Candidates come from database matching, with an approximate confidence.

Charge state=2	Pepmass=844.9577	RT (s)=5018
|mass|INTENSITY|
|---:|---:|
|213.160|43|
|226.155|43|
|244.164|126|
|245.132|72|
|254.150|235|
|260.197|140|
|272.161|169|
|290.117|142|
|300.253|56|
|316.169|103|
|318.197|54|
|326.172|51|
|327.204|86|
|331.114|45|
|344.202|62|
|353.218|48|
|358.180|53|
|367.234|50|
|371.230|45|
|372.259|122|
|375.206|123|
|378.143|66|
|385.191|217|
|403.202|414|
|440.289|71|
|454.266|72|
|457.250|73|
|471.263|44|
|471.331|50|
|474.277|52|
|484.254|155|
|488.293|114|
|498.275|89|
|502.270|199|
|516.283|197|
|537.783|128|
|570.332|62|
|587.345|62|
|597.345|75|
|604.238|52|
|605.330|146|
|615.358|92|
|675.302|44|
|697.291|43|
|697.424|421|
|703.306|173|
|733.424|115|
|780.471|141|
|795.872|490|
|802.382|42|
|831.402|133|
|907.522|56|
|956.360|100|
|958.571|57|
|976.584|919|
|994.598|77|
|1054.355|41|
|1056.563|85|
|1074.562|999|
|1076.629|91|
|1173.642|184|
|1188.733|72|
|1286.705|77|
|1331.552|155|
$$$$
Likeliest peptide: LSAMLVPVT[Phospho]PEVKPK, very high, 99%
Formula: C74H130N17O23PS
Monoisotopic mass: 1687.8984 Da
Precursor mass error: +1.5 ppm
Share of listed intensity explained: 67%
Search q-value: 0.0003
Protein: High mobility group nucleosome-binding domain-containing protein 5 (HMGN5, P82970)
Precursor neutral mass: 1687.901 Da
Fragment assignments:
- 244.164: y2
- 372.259: y3
- 471.331: y4
- 697.424: y6
- 1074.562: y9
- 537.783: y9^2
- 1173.642: y10
- 1286.705: y11
- 272.161: b3
- 403.202: b4
- 516.283: b5
- 615.358: b6
- 226.155: y2-H2O
- 780.471: y7-H3PO4
- 976.584: y9-H3PO4
- 1056.563: y9-H2O
- 1188.733: y11-H3PO4
- 254.150: b3-H2O
- 385.191: b4-H2O
- 498.275: b5-H2O
- 597.345: b6-H2O
- 375.206: a4
- 488.293: a5
- 213.160: int. LV
- 245.132: int. ML
- 290.117: int. SAM
- 316.169: int. AML
- 326.172: int. PEV
- 344.202: int. MLV
- 378.143: int. PVT[Phospho]
- 454.266: int. PEVK
- 604.238: int. PVT[Phospho]PE
- 703.306: int. PVT[Phospho]PEV

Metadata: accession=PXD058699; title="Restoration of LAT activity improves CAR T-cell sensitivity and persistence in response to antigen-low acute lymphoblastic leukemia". The sample originates from Homo sapiens. Conditions of this sample: strain: Jurkat (CD22BBz CAR clone) co-incubated with NALM6; material: cells; time: 15 min co-incubation; extract: phosphopeptides (TiO2 and Fe-NTA enrichment); fraction: high pH fraction 5. The proteins were cleaved with trypsin. Instrument and fragmentation method: Q Exactive HF-X, HCD.